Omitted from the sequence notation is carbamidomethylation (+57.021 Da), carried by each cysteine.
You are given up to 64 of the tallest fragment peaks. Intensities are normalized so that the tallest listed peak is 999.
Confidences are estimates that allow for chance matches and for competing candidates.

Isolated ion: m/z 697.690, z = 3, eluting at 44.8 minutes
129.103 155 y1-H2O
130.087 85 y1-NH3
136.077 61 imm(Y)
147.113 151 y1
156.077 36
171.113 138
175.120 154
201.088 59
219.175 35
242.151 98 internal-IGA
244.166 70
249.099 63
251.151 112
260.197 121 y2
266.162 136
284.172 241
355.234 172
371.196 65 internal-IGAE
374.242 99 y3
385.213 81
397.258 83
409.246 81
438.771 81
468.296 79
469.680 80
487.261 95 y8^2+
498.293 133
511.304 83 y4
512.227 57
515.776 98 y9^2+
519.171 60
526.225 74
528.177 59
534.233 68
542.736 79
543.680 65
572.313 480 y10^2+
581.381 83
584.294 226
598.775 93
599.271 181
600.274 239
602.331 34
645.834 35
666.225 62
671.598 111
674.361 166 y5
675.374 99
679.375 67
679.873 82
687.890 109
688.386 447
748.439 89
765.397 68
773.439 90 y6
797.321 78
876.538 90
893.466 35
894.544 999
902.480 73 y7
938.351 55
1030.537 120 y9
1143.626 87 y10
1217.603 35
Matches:
#1 [+43.0058]-NFREAMRIGAEVYHNLK (0.99)
Elemental formula: C91H143N29O26S
Calculated mass: 2090.0480 Da
Explained intensity: 27%
Bond coverage: 10 of 16

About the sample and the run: Sample from Homo sapiens. Sample details: run type: fraction series; strain: HEK293; material: cells; dose: 250 µg peptide; fraction: 06. Fragmentation by HCD.